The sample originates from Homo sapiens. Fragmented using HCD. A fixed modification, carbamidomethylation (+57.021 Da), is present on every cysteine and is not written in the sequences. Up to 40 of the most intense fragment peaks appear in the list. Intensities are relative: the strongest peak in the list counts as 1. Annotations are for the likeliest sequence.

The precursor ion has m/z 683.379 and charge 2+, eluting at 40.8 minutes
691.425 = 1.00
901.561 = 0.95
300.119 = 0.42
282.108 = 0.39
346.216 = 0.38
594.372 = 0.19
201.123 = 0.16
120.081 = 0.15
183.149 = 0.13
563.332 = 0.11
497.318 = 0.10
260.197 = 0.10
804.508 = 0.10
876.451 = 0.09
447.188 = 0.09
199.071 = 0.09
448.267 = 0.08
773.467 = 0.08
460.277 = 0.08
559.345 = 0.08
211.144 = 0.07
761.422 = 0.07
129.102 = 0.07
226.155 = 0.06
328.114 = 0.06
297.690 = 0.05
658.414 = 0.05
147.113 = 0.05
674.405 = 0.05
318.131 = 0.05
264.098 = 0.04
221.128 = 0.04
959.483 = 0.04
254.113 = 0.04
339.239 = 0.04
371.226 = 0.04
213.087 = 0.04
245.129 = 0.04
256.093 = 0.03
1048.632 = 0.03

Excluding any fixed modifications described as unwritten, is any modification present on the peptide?
No, there is none to report.

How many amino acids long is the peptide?
It contains 12 residues.

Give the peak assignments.
y1 = 147.113 | y4 = 497.318 | y5 = 594.372 | y6 = 691.425 | y6++ = 346.216 | y7 = 804.508 | y8 = 901.561 | y9 = 1048.632 | b3 = 318.131 | y1-H2O = 129.102 | y2-H2O = 226.155 | y6-NH3 = 674.405 | b2-H2O = 199.071 | b3-H2O = 300.119 | b4-H2O = 447.188 | int(PL-CO) = 183.149 | int(PL) = 211.144 | int(FP) = 245.129 | int(PPPR) = 448.267 | imm. F = 120.081

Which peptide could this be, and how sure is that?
{"DTTFPLPPPRPK": "99%"}

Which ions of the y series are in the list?
y1, y4, y5, y6, y7, y8 and y9.

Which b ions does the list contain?
b3.

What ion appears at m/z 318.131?
What appears at m/z 318.131 is b3, namely the first 3 residues (DTT), charge 1+.

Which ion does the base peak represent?
The peak at m/z 691.425 is y6: the last 6 residues (PPPRPK), charge 1+.